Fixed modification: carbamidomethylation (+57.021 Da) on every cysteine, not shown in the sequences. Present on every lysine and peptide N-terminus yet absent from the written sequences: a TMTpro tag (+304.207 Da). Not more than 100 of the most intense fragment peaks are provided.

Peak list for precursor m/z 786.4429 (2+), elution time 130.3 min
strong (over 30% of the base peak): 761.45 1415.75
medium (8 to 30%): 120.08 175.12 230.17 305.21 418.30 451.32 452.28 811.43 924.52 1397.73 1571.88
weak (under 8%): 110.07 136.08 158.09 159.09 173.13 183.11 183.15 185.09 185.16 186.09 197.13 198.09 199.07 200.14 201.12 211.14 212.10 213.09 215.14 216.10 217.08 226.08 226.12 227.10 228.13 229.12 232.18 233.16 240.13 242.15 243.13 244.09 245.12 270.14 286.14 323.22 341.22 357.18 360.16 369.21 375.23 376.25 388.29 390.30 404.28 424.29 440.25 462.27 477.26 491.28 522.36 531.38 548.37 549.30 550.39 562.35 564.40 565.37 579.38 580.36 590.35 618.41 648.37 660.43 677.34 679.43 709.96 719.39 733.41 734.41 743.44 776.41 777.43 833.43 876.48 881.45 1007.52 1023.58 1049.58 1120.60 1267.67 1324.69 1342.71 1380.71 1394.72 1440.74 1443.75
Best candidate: FIMDLVSSLSR
How sure: confident, 99%
Monoisotopic mass: 1570.8714 Da; Matched intensity: 35%; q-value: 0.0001; Protein's organism: Mus musculus; Neutral mass: 1570.871 Da
Annotated peaks:
120.08 immonium F
158.09 y1-NH3
175.12 y1
245.12 y2-NH3
305.21 intact tag
360.16 int IMD
375.23 y3
424.29 a1
452.28 b1
462.27 y4
549.30 y5
565.37 b2
648.37 y6
743.44 y7-H2O
761.45 y7
777.43 precursor-H2O++
811.43 b4
876.48 y8
924.52 b5
1007.52 y9
1023.58 b6
1120.60 y10
1571.88 precursor

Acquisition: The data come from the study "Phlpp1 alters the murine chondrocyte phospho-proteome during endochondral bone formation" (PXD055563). Source species: Mus musculus. Sample details: material: chondrocytes; extract: total protein (unenriched); fraction: 08. Protease: trypsin. The mass spectrometer used for acquisition was Orbitrap Fusion Lumos.